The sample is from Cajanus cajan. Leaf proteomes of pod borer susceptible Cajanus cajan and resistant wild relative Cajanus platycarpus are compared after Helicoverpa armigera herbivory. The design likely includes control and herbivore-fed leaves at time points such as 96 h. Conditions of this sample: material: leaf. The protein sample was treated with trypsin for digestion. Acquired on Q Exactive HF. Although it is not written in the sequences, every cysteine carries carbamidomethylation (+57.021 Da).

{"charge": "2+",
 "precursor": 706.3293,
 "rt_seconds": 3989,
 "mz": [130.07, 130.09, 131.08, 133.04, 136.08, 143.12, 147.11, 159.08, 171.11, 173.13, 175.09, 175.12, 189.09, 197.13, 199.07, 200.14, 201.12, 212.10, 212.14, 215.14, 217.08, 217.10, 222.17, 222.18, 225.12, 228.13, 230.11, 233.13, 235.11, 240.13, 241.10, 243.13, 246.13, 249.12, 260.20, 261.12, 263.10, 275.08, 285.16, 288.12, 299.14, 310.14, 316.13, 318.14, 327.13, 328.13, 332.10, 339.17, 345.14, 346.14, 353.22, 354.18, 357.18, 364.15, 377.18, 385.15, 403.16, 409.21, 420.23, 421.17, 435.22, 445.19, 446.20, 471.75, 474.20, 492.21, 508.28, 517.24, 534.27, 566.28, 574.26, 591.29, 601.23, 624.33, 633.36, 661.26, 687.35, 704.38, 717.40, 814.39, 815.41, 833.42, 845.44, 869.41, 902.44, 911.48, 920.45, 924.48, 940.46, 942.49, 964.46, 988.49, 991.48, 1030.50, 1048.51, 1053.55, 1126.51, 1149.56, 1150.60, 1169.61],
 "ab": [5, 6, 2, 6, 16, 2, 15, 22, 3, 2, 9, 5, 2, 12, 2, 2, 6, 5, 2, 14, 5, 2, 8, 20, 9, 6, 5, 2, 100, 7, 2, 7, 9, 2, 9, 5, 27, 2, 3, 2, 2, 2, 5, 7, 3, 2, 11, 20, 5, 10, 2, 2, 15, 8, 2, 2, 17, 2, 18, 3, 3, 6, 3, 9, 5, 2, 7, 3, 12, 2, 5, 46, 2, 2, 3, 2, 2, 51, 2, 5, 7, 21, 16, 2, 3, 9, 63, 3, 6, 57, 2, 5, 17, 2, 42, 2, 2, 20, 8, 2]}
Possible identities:
- DFTGASELGNCLK 99%
Elemental formula: C59H94N16O22S
Intensity explained: 65%
Taxon: Cajanus cajan
Neutral mass: 1410.644 Da
Peaks accounted for: 235.11 a2, 920.45 y8, 704.38 y6, 591.29 y5, 1048.51 y10, 263.10 b2, 159.08 internal-TG, 833.42 y7, 1149.56 y11, 420.23 y3, 991.48 y9, 403.16 b4-H2O, 147.11 y1, 215.14 internal-EL-CO, 534.27 y4, 332.10 internal-GNC, 346.14 b3-H2O, 225.12 internal-EL-H2O, 260.20 y2, 364.15 b3, 815.41 y7-H2O, 243.13 internal-EL, 130.09 y1-NH3, 445.19 internal-LGNC, 133.04 immonium C(cam), 574.26 y5-NH3, 230.11 internal-TGA, 474.20 b5-H2O, 212.10 internal-TGA-H2O, 345.14 internal-GASE, 217.08 internal-SE, 285.16 internal-LGN, 421.17 b4, 517.24 y4-NH3, 902.44 y8-H2O, 171.11 internal-LG, 199.07 internal-SE-H2O, 492.21 b5, 143.12 internal-LG-CO, 288.12 internal-ASE, 189.09 internal-SE-CO, 566.28 y11-H2O++, 687.35 y6-NH3, 131.08 internal-TG-CO, 249.12 internal-FT, 377.18 internal-FTGA, 1030.50 y10-H2O, 275.08 internal-NC